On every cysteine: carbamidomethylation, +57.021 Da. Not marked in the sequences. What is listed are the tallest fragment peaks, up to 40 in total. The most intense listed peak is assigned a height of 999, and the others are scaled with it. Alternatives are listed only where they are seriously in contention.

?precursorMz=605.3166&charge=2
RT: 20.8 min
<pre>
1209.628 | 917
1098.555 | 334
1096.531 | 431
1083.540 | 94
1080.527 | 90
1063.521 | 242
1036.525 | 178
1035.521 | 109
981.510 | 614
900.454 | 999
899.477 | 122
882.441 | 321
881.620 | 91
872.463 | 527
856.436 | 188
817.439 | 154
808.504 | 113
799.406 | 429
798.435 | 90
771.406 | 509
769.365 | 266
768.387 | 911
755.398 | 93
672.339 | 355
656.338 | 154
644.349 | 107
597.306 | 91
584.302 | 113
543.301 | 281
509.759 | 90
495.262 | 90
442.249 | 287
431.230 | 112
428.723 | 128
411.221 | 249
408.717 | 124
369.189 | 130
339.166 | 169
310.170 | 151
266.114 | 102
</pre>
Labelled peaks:
900.454,b8
768.387,y6
981.510,y8
872.463,a8
771.406,a7
1096.531,y9
799.406,b7
882.441,b8-H2O
411.221,y3
1063.521,b9
310.170,y2
1035.521,a9
Ranked matches:
- IDGRPPYTYK | 99%
Formula: C56H84N14O16 | Theoretical neutral mass: 1208.6190 Da | Intensity explained: 52% | Bond coverage: 6 of 9 | Precursor neutral mass: 1208.619 Da

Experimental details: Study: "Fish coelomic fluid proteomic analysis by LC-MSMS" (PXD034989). Cleaved with trypsin. Measurements were performed with timsTOF Pro as the instrument.